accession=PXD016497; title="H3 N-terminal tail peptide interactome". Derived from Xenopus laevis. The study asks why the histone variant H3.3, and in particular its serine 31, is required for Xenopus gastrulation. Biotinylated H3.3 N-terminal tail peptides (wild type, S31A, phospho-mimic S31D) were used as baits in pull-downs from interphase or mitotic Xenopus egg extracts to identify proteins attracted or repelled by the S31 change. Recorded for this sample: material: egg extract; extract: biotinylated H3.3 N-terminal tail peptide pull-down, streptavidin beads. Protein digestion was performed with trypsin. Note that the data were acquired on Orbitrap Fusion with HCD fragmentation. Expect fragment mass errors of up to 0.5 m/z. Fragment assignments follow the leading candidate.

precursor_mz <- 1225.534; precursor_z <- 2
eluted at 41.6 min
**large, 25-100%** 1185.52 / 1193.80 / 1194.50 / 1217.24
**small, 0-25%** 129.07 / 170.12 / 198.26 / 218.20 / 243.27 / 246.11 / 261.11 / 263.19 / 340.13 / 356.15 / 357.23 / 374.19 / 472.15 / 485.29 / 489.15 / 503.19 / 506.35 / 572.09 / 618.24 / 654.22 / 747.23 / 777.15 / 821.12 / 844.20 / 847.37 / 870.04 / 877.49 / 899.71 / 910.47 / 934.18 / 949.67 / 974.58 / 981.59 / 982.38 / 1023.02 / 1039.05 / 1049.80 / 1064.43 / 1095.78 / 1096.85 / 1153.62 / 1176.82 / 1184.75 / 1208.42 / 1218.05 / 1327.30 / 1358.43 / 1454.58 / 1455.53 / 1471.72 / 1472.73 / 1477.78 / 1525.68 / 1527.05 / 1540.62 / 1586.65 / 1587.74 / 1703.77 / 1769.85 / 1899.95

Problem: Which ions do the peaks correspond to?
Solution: 129.07 (y1-18), 218.20 (a2), 246.11 (b2), 261.11 (y2), 374.19 (y3 or b3), 472.15 (b4-17), 485.29 (y4-18), 489.15 (b4), 503.19 (y4), 747.23 (y6), 847.37 (b7-17), 910.47 (y7), 981.59 (y15(2+)), 1039.05 (y16(2+) or b16(2+)), 1454.58 (y11-17), 1455.53 (y11-17 M+1), 1471.72 (y11), 1540.62 (b12), 1586.65 (y12), 1587.74 (y12 M+1), 1703.77 (b13)

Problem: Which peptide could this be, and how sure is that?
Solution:
* NMQDM(ox)VEDYRNKYEDEINK, probability 99%

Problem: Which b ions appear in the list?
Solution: b2, b4, b12 and b13.

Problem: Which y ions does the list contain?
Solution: y2, y4, y6, y7, y11, y12 and y15.

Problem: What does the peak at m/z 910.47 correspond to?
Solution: Peak at m/z 910.47, assigned y7: the last 7 residues (YEDEINK), charge 1+.

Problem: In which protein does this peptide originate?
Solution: Keratin, type II cytoskeletal 1 (KRT1, P04264, Homo sapiens), residues 258 to 276.